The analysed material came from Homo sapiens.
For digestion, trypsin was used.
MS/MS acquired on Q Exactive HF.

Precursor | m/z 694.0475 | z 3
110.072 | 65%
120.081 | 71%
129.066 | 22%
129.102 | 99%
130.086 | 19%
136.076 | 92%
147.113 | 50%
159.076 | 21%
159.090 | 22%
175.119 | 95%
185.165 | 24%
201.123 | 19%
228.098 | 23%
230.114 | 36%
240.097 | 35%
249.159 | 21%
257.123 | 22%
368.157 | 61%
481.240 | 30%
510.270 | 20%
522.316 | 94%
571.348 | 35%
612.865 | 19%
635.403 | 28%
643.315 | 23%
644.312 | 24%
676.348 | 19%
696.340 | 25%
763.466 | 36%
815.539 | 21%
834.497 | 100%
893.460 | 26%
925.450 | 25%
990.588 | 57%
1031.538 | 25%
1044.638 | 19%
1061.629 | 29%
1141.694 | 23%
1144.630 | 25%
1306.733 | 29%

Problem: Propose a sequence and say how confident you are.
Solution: QQQLYIGSTAGVAQLPLHR - near certain, 99%

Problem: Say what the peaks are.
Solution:
imm H 110.072
internal AG 129.066
imm Y 136.076
y1 175.119
internal TAG 230.114
b2-17 240.097
b2 257.123
b3-17 368.157
b4-17 481.240
y4 522.316
y5 635.403
b5-18 643.315
b5-17 644.312
y6 763.466
y7 834.497
y9 990.588
y10 1061.629
y13 1306.733

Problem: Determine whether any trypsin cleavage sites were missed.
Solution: No, none.

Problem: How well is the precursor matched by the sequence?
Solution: The m/z should be 694.0481 in theory, so the error is -0.9 ppm.

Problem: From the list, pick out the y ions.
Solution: y1, y4, y5, y6, y7, y9, y10 and y13.

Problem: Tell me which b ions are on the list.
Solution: b2.